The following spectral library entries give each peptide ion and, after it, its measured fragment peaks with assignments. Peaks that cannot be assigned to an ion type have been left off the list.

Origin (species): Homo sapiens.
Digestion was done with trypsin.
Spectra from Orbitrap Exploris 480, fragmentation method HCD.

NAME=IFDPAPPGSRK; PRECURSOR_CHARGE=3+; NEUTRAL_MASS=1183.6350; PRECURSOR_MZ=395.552
120.081 1.00 "imm(F)"
129.102 0.45 "y1-H2O"
130.087 0.10 "y1-NH3"
147.113 0.14 "y1"
233.165 0.14 "a2"
272.663 0.13 "y5++"
284.125 0.13 "int DPA"
321.190 0.83 "y6++"
376.187 0.11 "b3"
544.323 0.60 "y5"
641.373 0.40 "y6"
712.406 0.10 "y7"
//
ID confidence: 99%

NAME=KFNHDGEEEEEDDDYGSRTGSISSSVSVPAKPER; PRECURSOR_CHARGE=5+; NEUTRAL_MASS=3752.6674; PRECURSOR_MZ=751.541
136.076 0.05 "imm(Y)"
175.119 0.05 "y1"
241.082 0.06 "int EE-H2O"
259.092 0.05 "int EE"
349.203 0.45 "y6++"
398.737 0.04 "y7++"
401.215 0.09 "y3"
414.685 0.06 "b7++"
479.206 0.11 "b8++"
529.312 0.04 "y4"
535.217 0.03 "b9-NH3++"
543.728 0.14 "b9++"
600.346 0.06 "y5"
608.247 0.11 "b10++"
634.672 0.04 "y19+++"
642.300 0.05 "b5"
672.770 0.07 "b11++"
689.030 0.05 "y20+++"
689.362 0.07 "y20+++ M+1"
697.399 1.00 "y6"
796.469 0.07 "y7"
804.059 0.06 "y23+++"
828.363 0.07 "b7"
845.311 0.08 "b14++"
847.073 0.05 "y24+++"
883.500 0.21 "y8"
957.406 0.07 "b8"
1086.448 0.06 "b9"
1199.471 0.05 "b21++"
//
ID confidence: 99%

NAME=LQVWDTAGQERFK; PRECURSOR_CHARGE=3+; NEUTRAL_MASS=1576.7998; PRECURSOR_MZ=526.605
120.081 1.00 "imm(F)"
129.102 0.51 "y1-H2O"
130.086 0.19 "y1-NH3"
147.113 0.19 "y1"
159.091 0.22 "imm(W)"
225.123 0.11 "b2-NH3"
242.149 0.34 "b2"
468.747 0.11 "y8++"
764.404 0.31 "y6"
835.447 0.16 "y7"
936.487 0.17 "y8"
1051.516 0.26 "y9"
//
ID confidence: 99%

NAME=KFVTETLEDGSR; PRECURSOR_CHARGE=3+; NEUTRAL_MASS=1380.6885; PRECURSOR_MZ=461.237
120.081 0.36 "imm(F)"
175.119 1.00 "y1"
319.171 0.96 "y3"
434.199 0.50 "y4"
545.230 0.27 "y5-H2O"
563.241 0.91 "y5"
605.322 0.36 "b5"
688.366 0.18 "b6-H2O"
706.381 0.20 "b6"
//
ID confidence: 99%